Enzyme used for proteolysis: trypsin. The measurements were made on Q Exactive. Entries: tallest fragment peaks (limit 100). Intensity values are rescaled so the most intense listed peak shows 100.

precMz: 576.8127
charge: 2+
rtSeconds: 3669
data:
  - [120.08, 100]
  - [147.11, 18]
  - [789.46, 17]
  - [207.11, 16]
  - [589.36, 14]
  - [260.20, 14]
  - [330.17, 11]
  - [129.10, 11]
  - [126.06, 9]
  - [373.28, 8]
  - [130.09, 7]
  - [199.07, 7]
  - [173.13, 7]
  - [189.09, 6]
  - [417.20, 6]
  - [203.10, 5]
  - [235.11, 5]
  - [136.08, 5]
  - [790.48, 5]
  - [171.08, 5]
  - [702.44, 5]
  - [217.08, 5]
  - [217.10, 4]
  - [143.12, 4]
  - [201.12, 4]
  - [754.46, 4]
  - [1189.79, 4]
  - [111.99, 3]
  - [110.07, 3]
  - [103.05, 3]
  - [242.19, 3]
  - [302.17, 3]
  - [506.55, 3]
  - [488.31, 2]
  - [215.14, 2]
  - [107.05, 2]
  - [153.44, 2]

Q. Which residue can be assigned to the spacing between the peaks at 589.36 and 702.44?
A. The gap is 113.08, which matches leucine or isoleucine (L/I), residue mass 113.08.

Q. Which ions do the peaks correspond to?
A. 147.11 [y1 +K]; 260.20 [y2 +L]; 373.28 [y3 +I]; 488.31 [y4 +D]; 589.36 [y5 +T]; 702.44 [y6 +L]; 789.46 [y7 +S]; 217.08 [b2 +ES]; 129.10 [y1-H2O]; 130.09 [y1-NH3]; 242.19 [y2-H2O]; 199.07 [b2-H2O]; 189.09 [a2]; 173.13 [int(SL-CO)]; 201.12 [int(SL)]; 207.11 [int(SF-CO)]; 217.10 [int(SF-H2O)]; 235.11 [int(SF)]; 302.17 [int(SLT)]; 330.17 [int(LTD)]; 417.20 [int(SLTD)]; 120.08 [immonium F]

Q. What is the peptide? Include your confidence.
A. ESFSLTDILK (very high, 99%)

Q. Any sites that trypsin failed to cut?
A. None present.

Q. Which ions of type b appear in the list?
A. b2.